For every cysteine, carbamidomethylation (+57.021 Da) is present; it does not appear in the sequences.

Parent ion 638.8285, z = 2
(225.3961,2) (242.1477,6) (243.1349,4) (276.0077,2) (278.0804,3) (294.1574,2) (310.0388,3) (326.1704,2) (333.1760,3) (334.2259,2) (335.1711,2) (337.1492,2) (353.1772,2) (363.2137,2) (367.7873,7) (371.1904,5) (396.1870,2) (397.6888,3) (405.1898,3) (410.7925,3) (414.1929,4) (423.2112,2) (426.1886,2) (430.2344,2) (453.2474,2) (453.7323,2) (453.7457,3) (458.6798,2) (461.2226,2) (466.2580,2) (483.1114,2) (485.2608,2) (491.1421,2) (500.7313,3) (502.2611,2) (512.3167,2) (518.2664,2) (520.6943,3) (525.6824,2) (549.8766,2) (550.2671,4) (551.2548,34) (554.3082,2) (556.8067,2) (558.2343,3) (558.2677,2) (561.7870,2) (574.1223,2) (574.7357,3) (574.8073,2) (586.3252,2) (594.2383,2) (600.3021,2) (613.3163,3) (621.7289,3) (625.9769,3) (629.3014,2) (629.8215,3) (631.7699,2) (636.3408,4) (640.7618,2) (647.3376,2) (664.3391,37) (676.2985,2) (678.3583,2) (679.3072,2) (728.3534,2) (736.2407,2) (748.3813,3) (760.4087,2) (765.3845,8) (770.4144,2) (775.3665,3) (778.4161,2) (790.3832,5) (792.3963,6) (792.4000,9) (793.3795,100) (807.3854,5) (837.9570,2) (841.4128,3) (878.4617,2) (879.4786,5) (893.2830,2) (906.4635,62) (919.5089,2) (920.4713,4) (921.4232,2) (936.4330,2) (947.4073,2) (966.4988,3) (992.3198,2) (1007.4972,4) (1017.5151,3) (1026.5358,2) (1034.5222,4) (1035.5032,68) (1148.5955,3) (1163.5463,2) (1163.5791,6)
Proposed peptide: LQELEEEMKK (95%)
Calculated monoisotopic mass: 1275.6381 Da; Share of listed intensity explained: 53%; Cleavages seen: 5 of 9; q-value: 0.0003; From protein: SFRS17A protein (SFRS17A, Q0VCT7); Species: Bos taurus; Measured neutral mass: 1275.642 Da
Annotation: 242.1477 (b2), 243.1349 (internal EL), 353.1772 (b3-H2O), 371.1904 (b3), 453.7323 (y7++), 466.2580 (b4-H2O), 518.2664 (y4-NH3), 613.3163 (b5), 629.8215 (p-H2O++), 664.3391 (y5), 775.3665 (y6-H2O), 793.3795 (y6), 906.4635 (y7), 1035.5032 (y8), 1163.5463 (y9)

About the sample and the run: Origin (species): Bos taurus. The peptides result from digestion with trypsin. Instrument | timsTOF.